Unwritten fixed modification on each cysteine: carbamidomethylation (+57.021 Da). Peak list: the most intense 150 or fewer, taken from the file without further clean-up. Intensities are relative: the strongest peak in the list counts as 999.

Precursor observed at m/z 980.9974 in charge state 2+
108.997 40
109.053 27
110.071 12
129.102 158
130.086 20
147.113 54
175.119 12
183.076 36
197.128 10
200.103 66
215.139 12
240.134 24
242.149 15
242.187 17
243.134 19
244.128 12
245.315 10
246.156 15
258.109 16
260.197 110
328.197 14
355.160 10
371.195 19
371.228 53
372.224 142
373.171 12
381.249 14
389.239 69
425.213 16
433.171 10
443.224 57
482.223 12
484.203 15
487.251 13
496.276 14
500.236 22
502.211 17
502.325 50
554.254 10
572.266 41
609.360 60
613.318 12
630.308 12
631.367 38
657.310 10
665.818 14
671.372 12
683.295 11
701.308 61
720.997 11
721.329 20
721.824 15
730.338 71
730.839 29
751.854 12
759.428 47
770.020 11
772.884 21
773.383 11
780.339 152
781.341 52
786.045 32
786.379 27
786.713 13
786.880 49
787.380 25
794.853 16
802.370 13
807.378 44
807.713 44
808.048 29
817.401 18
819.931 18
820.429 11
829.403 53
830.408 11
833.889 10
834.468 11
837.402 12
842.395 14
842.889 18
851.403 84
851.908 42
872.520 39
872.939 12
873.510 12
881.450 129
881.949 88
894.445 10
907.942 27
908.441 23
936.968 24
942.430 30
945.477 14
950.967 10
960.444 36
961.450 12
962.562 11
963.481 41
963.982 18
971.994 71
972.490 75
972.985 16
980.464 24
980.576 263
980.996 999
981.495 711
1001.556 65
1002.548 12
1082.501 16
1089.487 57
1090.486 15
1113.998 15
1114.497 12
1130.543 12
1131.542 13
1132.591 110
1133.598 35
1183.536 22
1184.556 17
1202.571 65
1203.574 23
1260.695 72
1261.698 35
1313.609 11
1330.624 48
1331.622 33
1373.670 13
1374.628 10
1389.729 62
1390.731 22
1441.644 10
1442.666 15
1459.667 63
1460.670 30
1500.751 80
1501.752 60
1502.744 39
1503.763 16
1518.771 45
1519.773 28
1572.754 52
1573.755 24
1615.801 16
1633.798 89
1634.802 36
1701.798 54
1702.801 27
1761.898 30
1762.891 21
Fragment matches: y1 147.113 | y2 260.197 | y3 389.239 | y4 502.325 | y5 631.367 | y6 759.428 | y8 1001.556 | y9 1132.591 | y10 1260.695 | y11 1389.729 | y12 1518.771 | y13 1633.798 | y13^2 817.401 | y14 1761.898 | y14^2 881.450 | y15^2 945.477 | b2 200.103 | b3 328.197 | b4 443.224 | b5 572.266 | b6 701.308 | b7 829.403 | b8 960.444 | b9 1089.487 | b10 1202.571 | b11 1330.624 | b11^2 665.818 | b12 1459.667 | b12^2 730.338 | b13 1572.754 | b13^2 786.880 | b14 1701.798 | b14^2 851.403 | b15^2 907.942 | y1-H2O 129.102 | y1-NH3 130.086 | y2-H2O 242.187 | y3-H2O 371.228 | y12-H2O 1500.751 | y13-H2O 1615.801 | y14-NH3^2 872.939 | y15-NH3^2 936.968 | b2-NH3 183.076 | b4-H2O 425.213 | b5-H2O 554.254 | b6-H2O 683.295 | b8-H2O 942.430 | b10-H2O 1184.556 | b11-NH3 1313.609 | b11-NH3^2 657.310 | b12-H2O^2 721.329 | b14-H2O^2 842.395 | b14-NH3^2 842.889 | parent-H2O^2 971.994 | parent^2 980.996 | internal EI-CO 215.139 | internal IQ 242.149 | internal EI 243.134 | internal KD 244.128 | internal QE 258.109 | internal KDE-H2O 355.160 | internal EIQ 371.195 | internal KDE 373.171 | internal EIQE 500.236 | internal KDEE 502.211 | b12-H2O^2+i 721.824 | b12^2+i 730.839 | b13^2+i 787.380 | b7+i 830.408 | b14^2+i 851.908 | y14^2+i 881.949 | b15^2+i 908.441 | b8+i 961.450 | parent-H2O^2+i 972.490 | parent-H2O^2+2i 972.985 | parent^2+i 981.495 | b9+i 1090.486 | y9+i 1133.598 | b10+i 1203.574 | y10+i 1261.698 | b11+i 1331.622 | y11+i 1390.731 | b12+i 1460.670 | y12-H2O+i 1501.752 | y12-H2O+2i 1502.744 | y12+i 1519.773 | b13+i 1573.755 | y13+i 1634.802 | b14+i 1702.801 | y14+i 1762.891
Proposed peptides:
* AQKDEEKMEIQEIQ[+0.9840]LK 0.99
Molecular formula: C83H141N21O31S
Theoretical neutral mass: 1959.9823 Da
Cleavages seen: 15 of 15
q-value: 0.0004
Residues the ladder does not order: none

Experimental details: Biological source: Homo sapiens. Sample details: material: right atrium biopsy; clinical group: mitral valve regurgitation; fraction: 2. Digestion of the proteins employed trypsin. Run on Q Exactive, fragmented with HCD.